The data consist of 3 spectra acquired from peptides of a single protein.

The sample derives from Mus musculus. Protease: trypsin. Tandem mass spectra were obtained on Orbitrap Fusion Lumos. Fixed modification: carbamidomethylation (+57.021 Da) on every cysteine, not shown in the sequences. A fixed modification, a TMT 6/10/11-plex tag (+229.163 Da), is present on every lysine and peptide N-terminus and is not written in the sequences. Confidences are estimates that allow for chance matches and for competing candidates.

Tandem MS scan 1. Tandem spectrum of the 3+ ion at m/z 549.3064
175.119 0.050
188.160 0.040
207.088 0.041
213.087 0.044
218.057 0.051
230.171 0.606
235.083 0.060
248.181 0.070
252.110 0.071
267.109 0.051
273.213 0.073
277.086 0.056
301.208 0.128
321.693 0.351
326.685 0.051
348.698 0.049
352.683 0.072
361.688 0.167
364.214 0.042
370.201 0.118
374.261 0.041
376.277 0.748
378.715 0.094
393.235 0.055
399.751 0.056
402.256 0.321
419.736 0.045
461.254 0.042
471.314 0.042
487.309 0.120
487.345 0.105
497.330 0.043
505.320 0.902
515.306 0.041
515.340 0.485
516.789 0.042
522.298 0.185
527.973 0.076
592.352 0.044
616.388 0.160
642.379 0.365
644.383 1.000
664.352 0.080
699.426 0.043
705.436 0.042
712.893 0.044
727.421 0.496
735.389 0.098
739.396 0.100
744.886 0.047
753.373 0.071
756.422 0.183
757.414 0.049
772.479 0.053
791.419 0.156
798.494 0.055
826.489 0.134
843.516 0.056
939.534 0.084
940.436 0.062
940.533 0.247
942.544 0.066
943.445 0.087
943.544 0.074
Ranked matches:
1. ATLEM(+15.99)VNHEK [high, 99%]
Peak annotations: 230.171 is intact tag; 252.110 is internal-NH; 267.109 is internal-HE; 273.213 is a1; 277.086 is internal-EM(+15.99); 301.208 is b1; 321.693 is y3(2+); 370.201 is y4-17(2+); 374.261 is a2; 376.277 is y1; 378.715 is y4(2+); 402.256 is b2; 419.736 is y5-17(2+); 487.309 is y2-18; 487.345 is a3; 497.330 is b3-18; 505.320 is y2; 515.340 is b3; 527.973 is precursor-64(3+); 616.388 is a4; 642.379 is y3; 644.383 is b4; 664.352 is y9-18(2+); 727.421 is b5-64; 739.396 is y4-17; 756.422 is y4; 791.419 is b5; 826.489 is b6-64; 940.533 is b7-64

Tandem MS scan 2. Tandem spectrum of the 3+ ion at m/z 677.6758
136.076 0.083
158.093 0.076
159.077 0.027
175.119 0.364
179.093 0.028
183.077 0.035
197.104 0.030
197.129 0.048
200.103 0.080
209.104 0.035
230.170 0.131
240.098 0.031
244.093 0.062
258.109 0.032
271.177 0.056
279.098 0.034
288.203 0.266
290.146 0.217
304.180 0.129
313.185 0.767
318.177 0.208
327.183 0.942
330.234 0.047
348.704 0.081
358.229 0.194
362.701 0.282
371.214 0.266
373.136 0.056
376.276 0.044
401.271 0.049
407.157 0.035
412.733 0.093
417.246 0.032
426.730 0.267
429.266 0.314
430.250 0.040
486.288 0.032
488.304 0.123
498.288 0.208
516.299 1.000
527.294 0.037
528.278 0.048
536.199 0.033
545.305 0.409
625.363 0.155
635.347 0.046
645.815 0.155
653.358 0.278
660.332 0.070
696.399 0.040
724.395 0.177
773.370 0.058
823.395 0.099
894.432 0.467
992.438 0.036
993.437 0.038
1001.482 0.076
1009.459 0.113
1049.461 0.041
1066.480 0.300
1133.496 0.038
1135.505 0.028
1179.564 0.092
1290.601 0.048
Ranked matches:
1. QASHAQLGDAYDQEIR [high, 99%]
Peak annotations: 136.076 is imm(Y); 158.093 is y1-17; 159.077 is internal-AS; 175.119 is y1; 200.103 is internal-AQ; 209.104 is internal-HA; 230.170 is intact tag; 240.098 is internal-QE-18; 244.093 is internal-DQ; 258.109 is internal-QE; 271.177 is y2-17; 279.098 is internal-YD; 288.203 is y2; 313.185 is internal-AQL; 318.177 is b4-18(2+); 327.183 is b4(2+); 330.234 is a1; 358.229 is b1; 362.701 is b5(2+); 373.136 is internal-DQE; 401.271 is a2; 407.157 is internal-YDQ; 417.246 is y3; 426.730 is b6(2+); 429.266 is b2; 488.304 is a3; 498.288 is b3-18; 516.299 is b3; 527.294 is y4-18; 528.278 is y4-17; 536.199 is internal-YDQE; 545.305 is y4; 625.363 is a4; 635.347 is b4-18; 653.358 is b4; 660.332 is y5; 696.399 is a5; 724.395 is b5; 823.395 is y6; 894.432 is y7; 992.438 is y8-17; 993.437 is y8-17 iso1; 1009.459 is y8; 1049.461 is y9-17; 1066.480 is y9; 1179.564 is y10; 1290.601 is y11-17

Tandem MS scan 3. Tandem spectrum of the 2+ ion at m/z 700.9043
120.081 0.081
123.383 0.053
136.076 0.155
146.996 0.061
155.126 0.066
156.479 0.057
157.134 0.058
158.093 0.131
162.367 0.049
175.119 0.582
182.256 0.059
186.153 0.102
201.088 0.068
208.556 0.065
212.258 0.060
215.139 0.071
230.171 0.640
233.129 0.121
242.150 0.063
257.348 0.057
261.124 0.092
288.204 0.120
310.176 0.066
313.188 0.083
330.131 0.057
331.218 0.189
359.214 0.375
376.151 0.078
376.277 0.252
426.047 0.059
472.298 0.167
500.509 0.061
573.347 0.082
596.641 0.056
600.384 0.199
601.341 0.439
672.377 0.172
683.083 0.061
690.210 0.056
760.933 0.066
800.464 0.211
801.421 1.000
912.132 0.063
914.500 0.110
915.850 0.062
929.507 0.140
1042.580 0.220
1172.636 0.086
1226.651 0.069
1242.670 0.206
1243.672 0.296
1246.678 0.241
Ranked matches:
1. EIEAEIQALR [high, 99%]
Peak annotations: 158.093 is y1-17; 175.119 is y1; 201.088 is internal-EA; 230.171 is intact tag; 242.150 is internal-IQ; 288.204 is y2; 313.188 is internal-IQA; 330.131 is internal-EAE; 331.218 is a1; 359.214 is b1; 472.298 is b2; 573.347 is a3; 600.384 is y5; 601.341 is b3; 672.377 is b4; 800.464 is y7; 801.421 is b5; 914.500 is b6; 929.507 is y8

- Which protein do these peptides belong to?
  Neurofilament medium polypeptide (Nefm, P08553).

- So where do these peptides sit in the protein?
  EIEAEIQALR (126-135), QASHAQLGDAYDQEIR (138-153), ATLEMVNHEK (157-166).

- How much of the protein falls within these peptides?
  Together they cover 36 out of 848 residues (4%).